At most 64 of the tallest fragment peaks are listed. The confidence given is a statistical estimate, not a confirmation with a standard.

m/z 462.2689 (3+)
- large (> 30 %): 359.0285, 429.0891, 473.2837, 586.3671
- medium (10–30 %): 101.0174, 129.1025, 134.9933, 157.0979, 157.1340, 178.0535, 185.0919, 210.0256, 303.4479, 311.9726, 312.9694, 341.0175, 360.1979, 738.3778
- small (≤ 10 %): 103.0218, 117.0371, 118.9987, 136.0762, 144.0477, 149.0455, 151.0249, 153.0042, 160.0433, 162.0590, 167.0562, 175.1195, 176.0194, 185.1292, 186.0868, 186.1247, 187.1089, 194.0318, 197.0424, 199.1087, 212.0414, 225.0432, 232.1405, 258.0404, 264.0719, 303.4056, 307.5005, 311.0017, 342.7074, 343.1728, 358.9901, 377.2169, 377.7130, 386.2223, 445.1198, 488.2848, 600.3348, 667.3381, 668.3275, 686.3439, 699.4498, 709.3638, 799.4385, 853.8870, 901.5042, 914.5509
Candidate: SPTGKNTLLLQGR [99%]
Formula: C59H105N19O19 | Theoretical neutral mass: 1383.7834 Da | Intensity explained: 28% | Cleavages seen: 8 of 12 | Organism: Drosophila virilis | Neutral mass: 1383.785 Da
Peak identities:
y1: 175.12
y2: 232.14
y3: 360.20
y4: 473.28
y5: 586.37
y6: 699.45
y8: 914.55
b2: 185.09
b7: 686.34
b8: 799.44
y3-NH3: 343.17
b7-H2O: 668.33
a2: 157.10

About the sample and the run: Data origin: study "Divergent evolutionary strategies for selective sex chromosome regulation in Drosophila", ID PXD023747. In terms of species, the sample is from Drosophila virilis. FLAG pull-down; on-bead trypsin digestion, reduction, alkylation, desalting; Ultimate 3000 nanoLC, 15 cm ReproSil C18-AQ column, 50-min acetonitrile gradient; Q Exactive HF, data-dependent top-10 acquisition, label-free. Digestion enzyme: trypsin. These are HCD spectra acquired on Q Exactive HF.